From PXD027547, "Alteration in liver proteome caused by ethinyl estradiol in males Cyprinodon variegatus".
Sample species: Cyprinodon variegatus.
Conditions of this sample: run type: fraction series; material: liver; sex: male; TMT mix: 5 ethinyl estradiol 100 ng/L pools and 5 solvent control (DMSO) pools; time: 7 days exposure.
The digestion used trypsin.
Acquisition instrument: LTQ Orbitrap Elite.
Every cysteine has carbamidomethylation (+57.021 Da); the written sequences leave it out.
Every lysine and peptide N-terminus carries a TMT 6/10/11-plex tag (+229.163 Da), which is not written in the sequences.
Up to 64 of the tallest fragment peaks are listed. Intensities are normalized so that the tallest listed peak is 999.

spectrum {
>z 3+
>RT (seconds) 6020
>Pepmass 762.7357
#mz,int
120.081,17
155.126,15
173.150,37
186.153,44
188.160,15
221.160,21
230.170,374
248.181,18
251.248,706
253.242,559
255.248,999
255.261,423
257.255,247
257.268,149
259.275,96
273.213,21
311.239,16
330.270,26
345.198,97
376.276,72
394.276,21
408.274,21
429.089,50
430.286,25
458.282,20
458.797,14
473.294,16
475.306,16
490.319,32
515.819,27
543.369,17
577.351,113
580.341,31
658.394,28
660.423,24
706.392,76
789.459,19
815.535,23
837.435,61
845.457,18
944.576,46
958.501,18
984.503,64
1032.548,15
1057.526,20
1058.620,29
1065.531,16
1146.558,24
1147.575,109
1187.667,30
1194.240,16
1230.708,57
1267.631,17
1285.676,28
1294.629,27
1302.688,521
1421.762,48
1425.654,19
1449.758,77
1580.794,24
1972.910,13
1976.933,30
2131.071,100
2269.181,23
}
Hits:
1. DLKENEDFMESNK (0.99)
Elemental formula: C90[13C]12H163N20[15N]3O33S
Calculated monoisotopic mass: 2285.1818 Da
Mass error: +1.5 ppm
Cleavages seen: 12 of 12
Taxon: Cyprinodon variegatus
Observed mass: 2285.185 Da
Residues the ladder does not order: none
Annotation: 376.276 [y1], 490.319 [y2], 577.351 [y3], 706.392 [y4], 837.435 [y5], 984.503 [y6], 345.198 [b1], 458.282 [b2], 815.535 [b3], 408.274 [b3^2], 944.576 [b4], 1058.620 [b5], 1187.667 [b6], 1302.688 [b7], 1449.758 [b8], 1580.794 [b9], 473.294 [y2-NH3], 1285.676 [b7-NH3], 430.286 [a2], 1421.762 [a8], 120.081 [Imm-F], 230.170 [cleaved tag]